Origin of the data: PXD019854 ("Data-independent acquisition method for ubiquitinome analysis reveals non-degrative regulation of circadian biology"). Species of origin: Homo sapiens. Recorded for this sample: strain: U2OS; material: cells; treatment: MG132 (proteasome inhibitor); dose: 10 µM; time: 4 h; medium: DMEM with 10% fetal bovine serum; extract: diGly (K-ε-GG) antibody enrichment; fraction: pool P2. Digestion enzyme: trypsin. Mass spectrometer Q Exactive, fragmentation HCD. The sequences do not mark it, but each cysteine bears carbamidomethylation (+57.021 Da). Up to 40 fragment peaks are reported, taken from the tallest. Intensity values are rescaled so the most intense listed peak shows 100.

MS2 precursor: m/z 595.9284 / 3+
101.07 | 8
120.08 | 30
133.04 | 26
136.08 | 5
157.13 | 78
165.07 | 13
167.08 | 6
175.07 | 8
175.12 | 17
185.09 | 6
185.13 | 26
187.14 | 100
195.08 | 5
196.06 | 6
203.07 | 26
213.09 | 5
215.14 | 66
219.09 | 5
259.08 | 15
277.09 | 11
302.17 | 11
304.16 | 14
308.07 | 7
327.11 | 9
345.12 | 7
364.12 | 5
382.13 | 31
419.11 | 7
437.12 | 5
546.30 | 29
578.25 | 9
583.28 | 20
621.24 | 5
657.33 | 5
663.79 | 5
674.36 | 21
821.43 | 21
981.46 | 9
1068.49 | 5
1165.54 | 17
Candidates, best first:
* ALEM(ox)CPSCFQK(gg)ER (prob. 0.99)
Mods: oxidation on M4 and a diglycine remnant of ubiquitin on K11; Elemental formula: C72H116N22O25S3; Calculated mass: 1784.7644 Da; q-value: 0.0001; Neutral mass: 1784.763 Da; Residues the ladder does not order: A1-L2, E3-C5
What each peak is:
mz,ion
101.07,imm. Q
120.08,imm. F
133.04,imm. C(cam)
157.13,a2
167.08,internal PS-18
175.12,y1
185.09,internal PS
185.13,b2
259.08,internal EM(ox)-18
277.09,internal EM(ox)
304.16,y2
308.07,internal M(ox)C
327.11,internal CPS-18
345.12,internal CPS
419.11,internal EM(ox)C-18
437.12,internal EM(ox)C
546.30,y3
583.28,y8(2+)
621.24,b5
657.33,y4-17
674.36,y4
821.43,y5
981.46,y6
1068.49,y7
1165.54,y8